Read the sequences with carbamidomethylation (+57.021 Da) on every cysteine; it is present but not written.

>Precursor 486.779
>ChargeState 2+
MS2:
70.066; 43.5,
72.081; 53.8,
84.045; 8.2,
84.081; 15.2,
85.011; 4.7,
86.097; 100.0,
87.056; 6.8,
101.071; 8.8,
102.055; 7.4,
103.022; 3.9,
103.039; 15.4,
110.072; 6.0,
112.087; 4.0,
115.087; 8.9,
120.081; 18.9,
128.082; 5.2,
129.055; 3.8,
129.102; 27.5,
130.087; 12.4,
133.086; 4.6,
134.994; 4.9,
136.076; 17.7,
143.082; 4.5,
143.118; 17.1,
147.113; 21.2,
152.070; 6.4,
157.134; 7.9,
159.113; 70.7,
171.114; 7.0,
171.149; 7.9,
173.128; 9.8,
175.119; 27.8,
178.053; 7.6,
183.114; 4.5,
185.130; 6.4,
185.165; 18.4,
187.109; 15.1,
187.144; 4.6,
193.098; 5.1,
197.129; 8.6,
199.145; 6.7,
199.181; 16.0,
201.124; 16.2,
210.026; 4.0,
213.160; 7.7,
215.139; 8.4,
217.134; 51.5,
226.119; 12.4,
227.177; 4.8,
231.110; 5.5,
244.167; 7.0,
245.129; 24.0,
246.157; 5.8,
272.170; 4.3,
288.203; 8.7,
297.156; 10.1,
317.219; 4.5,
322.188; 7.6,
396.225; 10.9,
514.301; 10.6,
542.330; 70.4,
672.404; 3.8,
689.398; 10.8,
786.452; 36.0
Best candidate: SVPFPQAVK, 0.99
PTMs: none
Molecular formula: C46H73N11O12
Theoretical neutral mass: 971.5440 Da
Matched intensity: 45%
Cleavages seen: 5 of 8
From protein: KRR1 small subunit processome component (KRR1, P25586)
Position in protein: 107-115
Order not shown by the fragments: S1-V2, P5-Q6, A7-V8
Matched peaks:
ion	m/z
y1	147.113
y3	317.219
y5	542.330
y6	689.398
y7	786.452
b2	187.109
y1-H2O	129.102
y1-NH3	130.087
a2	159.113
int PQA	297.156
int PQAV	396.225
P immonium	70.066
V immonium	72.081
Q-NH3 immonium	84.045
K-NH3 immonium	84.081
Q immonium	101.071
F immonium	120.081

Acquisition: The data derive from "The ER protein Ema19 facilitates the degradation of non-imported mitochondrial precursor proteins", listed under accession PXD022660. Organisms in this study: Chlamydomonas reinhardtii and Saccharomyces cerevisiae. The sample: material: cell lysate; medium: full medium with 2% glucose; extract: GFP-Trap co-immunoprecipitation, on-bead tryptic digest. The peptides result from digestion with trypsin. The peptides were measured on Q Exactive HF. Fragment m/z values are singly charged equivalents where a charge could be assigned, and as recorded otherwise.